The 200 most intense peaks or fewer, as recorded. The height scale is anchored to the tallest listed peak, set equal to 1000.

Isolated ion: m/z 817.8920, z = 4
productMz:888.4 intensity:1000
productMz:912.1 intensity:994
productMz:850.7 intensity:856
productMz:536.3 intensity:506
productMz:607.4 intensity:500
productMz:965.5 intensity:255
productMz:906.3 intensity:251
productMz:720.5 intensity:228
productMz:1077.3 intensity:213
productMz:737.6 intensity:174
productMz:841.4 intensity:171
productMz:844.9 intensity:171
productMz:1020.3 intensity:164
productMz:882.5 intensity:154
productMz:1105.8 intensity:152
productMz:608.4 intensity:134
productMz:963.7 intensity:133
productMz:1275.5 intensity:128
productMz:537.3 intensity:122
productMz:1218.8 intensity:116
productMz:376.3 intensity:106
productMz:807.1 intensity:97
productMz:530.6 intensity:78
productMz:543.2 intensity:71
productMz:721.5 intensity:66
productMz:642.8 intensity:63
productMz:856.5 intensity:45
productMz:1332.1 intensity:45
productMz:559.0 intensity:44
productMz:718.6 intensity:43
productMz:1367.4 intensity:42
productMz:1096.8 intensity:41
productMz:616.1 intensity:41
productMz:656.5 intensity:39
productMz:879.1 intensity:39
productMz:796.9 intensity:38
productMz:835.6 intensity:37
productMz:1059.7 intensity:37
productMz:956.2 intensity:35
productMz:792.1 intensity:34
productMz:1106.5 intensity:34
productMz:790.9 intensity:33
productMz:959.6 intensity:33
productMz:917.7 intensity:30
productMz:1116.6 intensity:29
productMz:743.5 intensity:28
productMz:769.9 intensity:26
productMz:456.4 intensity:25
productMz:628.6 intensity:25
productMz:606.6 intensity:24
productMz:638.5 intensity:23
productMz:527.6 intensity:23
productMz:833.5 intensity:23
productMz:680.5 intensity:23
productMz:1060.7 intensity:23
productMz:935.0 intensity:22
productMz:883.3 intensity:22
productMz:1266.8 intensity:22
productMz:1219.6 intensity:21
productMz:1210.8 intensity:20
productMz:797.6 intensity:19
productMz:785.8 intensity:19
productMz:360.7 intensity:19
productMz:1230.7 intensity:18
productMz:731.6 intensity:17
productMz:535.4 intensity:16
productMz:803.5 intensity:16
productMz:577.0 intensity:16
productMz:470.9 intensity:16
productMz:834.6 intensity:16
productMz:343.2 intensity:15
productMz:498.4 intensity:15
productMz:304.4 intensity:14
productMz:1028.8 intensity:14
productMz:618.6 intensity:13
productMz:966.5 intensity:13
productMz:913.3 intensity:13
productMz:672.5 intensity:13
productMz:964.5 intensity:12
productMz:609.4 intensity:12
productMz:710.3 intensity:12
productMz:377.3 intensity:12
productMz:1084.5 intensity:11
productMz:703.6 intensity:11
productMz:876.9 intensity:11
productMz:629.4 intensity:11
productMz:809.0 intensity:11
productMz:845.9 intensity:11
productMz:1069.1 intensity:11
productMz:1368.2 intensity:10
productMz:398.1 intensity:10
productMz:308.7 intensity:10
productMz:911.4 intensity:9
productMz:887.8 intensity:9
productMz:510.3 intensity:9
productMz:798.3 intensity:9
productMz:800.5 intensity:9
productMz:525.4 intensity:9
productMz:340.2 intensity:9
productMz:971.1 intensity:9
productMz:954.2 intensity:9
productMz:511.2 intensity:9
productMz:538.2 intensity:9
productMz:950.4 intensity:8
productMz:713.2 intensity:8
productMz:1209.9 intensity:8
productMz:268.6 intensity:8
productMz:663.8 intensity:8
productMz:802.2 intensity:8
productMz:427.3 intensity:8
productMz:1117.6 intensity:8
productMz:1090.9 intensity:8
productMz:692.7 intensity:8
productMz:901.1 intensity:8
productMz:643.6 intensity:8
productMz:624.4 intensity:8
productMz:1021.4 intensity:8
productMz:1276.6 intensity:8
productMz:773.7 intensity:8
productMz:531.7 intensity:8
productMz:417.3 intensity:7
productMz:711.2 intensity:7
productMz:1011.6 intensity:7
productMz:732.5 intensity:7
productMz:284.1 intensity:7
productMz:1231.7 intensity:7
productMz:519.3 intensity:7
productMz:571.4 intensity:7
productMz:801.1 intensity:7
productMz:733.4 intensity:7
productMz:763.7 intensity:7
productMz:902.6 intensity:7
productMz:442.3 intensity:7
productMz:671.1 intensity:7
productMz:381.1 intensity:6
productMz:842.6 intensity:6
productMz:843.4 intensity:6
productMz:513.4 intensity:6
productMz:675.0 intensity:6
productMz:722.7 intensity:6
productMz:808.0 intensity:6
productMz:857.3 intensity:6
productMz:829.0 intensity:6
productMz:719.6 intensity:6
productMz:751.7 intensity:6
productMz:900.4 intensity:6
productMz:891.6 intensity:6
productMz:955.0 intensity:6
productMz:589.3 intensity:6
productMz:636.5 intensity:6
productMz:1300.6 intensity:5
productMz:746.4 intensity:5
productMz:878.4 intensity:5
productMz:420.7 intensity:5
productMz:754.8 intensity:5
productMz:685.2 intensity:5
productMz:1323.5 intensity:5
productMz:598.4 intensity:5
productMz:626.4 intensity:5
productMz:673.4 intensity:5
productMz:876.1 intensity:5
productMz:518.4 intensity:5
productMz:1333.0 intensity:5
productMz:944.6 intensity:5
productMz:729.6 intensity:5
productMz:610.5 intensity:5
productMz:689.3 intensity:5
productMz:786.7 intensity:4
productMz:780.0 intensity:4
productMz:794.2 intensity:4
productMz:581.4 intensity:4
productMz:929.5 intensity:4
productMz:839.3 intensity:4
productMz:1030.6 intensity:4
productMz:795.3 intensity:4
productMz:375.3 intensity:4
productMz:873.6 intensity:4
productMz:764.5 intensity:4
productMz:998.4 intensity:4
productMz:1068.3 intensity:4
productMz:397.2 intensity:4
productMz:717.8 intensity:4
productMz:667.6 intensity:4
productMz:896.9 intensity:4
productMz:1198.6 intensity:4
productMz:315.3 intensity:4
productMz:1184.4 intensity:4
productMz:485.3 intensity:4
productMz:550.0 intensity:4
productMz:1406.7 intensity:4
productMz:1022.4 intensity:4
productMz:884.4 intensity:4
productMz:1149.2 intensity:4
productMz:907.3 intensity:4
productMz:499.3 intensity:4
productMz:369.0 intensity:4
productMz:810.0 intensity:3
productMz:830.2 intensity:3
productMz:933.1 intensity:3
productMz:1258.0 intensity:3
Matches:
1) [TMT6plex]-DRDSHEDGDYYEVDINGPEILAC[Carbamidomethyl]K[TMT6plex]	99%
Modified residues: a TMT 6/10/11-plex tag on the N-terminus, carbamidomethylation on C23 and a TMT 6/10/11-plex tag on K24 | Matched intensity: 68% | Bonds covered: 10 of 23 | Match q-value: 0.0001 | Protein: Protein bicaudal D homolog 2 (BICD2, Q8TD16) | Measured neutral mass: 3267.539 Da
Marked peaks: y1 (376.3), y2 (536.3), y3 (607.4), y4 (720.5), y5 (833.5), y7 (1059.7), y7++ (530.6), y8 (1116.6), y8++ (559.0), b11++ (792.1), b14++ (963.7), b15++ (1020.3), b16++ (1077.3), b17++ (1105.8), b17+++ (737.6), b19++ (1218.8), b20++ (1275.5), b20+++ (850.7), b21+++ (888.4), b22++ (1367.4), b22+++ (912.1), b23+++ (965.5), y1 13C (377.3), y2 13C (537.3), y3 13C (608.4), y4 13C (721.5), y5 13C (834.6), y7 13C (1060.7), y8 13C (1117.6)

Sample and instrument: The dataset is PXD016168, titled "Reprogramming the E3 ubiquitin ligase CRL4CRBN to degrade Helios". The sample was obtained from Homo sapiens. The sample: run type: fraction series; strain: Jurkat; material: cells; health: T-cell acute lymphoblastic leukemia cell line; time: 4 hours; tmt channels: vehicle (DMSO) x3, ALV1 1 µM, ALV2 1 µM; fraction: 8. The protease here was trypsin. The instrument in this experiment was Orbitrap Fusion Lumos; ions were fragmented by CID. Fragment masses are of low resolution, good to about 0.5 m/z.